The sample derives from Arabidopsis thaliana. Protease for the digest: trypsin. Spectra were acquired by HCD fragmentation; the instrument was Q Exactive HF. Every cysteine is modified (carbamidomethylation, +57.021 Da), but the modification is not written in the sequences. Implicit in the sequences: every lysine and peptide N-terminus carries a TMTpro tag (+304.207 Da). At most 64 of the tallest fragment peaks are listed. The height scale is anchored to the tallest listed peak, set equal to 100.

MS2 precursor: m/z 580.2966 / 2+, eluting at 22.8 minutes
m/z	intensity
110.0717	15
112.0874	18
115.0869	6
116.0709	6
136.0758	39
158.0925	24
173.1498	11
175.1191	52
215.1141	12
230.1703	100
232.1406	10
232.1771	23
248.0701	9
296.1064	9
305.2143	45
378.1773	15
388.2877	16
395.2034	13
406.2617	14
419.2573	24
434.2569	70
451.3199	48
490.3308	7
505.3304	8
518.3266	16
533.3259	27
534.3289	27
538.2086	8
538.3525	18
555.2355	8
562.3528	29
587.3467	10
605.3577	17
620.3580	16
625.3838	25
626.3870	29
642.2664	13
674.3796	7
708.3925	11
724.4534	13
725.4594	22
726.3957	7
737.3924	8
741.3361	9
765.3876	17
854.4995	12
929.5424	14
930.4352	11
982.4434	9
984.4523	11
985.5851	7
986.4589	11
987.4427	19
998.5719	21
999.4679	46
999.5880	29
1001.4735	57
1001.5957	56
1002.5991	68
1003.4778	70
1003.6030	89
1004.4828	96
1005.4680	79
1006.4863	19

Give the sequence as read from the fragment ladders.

The precursor's neutral mass is 1158.579 Da, given m/z 580.2966 and charge 2+.

Beginning at water plus a proton (19.018), read the y ions from the C-terminus:
y1 175.1191: +156.1013 = R
y2 232.1406: +57.0215 = G
y3 395.2034: +163.0628 = Y
y4 555.2355: +160.0321 = C(+57.02)
y5 642.2664: +87.0309 = S
y6 741.3361: +99.0697 = V
Last y -> MH+ (whole peptide): 418.25 = N with the terminal +304.21

Reading the b ions from the N-terminus, with a proton (1.007) as the start:
b1 419.2573: +418.2500 = N with the terminal +304.21
b2 518.3266: +99.0693 = V
b3 605.3577: +87.0311 = S
b4 765.3876: +160.0299 = C(+57.02)
Difference between MH+ less water and the last b ion: 376.19 = a stretch of undetermined residues

With a calculated mass of 1158.578 Da, NVSCYGR is the matched peptide.

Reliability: 99%
Ions assigned:
mz,ion
175.1191,y1
232.1406,y2
395.2034,y3
555.2355,y4
642.2664,y5
741.3361,y6
419.2573,b1
518.3266,b2
605.3577,b3
765.3876,b4
158.0925,y1-NH3
215.1141,y2-NH3
378.1773,y3-NH3
538.2086,y4-NH3
587.3467,b3-H2O
490.3308,a2
737.3924,a4
112.0874,Imm-R-NH3
136.0758,Imm-Y
305.2143,whole tag